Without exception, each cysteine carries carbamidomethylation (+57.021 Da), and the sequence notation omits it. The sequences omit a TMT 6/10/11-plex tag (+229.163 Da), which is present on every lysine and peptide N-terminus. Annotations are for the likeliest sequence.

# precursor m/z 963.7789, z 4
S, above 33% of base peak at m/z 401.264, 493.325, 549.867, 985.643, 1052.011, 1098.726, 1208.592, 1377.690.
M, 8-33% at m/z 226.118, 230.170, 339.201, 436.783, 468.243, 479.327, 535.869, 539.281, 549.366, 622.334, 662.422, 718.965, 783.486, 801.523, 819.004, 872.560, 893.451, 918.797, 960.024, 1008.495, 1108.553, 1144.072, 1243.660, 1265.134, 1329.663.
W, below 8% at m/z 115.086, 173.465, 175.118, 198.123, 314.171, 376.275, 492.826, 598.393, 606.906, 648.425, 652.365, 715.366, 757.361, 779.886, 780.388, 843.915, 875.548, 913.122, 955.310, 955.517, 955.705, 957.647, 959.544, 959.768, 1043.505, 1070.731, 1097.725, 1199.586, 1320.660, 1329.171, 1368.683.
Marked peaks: y1 +R = 175.118, y5 = 757.361, y7 +KE = 1243.660, y7 2+ = 622.334, y9 2+ +AD = 715.366, y10 2+ +E = 779.886, y11 2+ +Q = 843.915, y12 2+ +V = 893.451, y14 2+ +TE = 1008.495, y15 2+ +S = 1052.011, y16 2+ +L = 1108.553, y17 2+ +A = 1144.072, y18 2+ +E = 1208.592, y19 2+ +L = 1265.134, y20 2+ +Q = 1329.171, y21 2+ +P = 1377.690, y21 3+ = 918.797, b3 +KVD = 801.523, b3 2+ = 401.264, b4 +A = 872.560, b4 2+ = 436.783, b5 +L = 985.643, b5 2+ = 493.325, b6 +L = 1098.726, b6 2+ = 549.867, b7 2+ +P = 598.393, b8 2+ +Q = 662.422, b9 2+ +L = 718.965, b10 2+ +E = 783.486, b11 2+ +A = 819.004, b12 2+ +L = 875.548, y15-NH3 2+ = 1043.505, y18-H2O 2+ = 1199.586, y20-NH3 2+ = 1320.660, y21-H2O 2+ = 1368.683, a5 = 957.647, a6 = 1070.731, int(PQ-CO) = 198.123, int(PQ) = 226.118, int(LEA) = 314.171, int(LPQ) = 339.201, int(PQLE) = 468.243, int(PQLEA) = 539.281, int(PQLEAL) = 652.365, intact tag = 230.170, y10 2+ iso1 = 780.388, y20 2+ iso1 = 1329.663
Peptide: KVDALLPQLEALSTEVQEADKEYQYQR (0.99)
Formula: C163[13C]12H282N39[15N]3O54; Monoisotopic mass: 3851.0925 Da; Backbone bonds with an ion: 18 of 26; Taxon: Chaetomium thermophilum; Measured neutral mass: 3851.086 Da

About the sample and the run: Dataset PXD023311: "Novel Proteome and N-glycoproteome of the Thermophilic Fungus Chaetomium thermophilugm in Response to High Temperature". The material is from Thermochaetoides thermophila. Digest: trypsin. Instrument: Q Exactive Plus, HCD.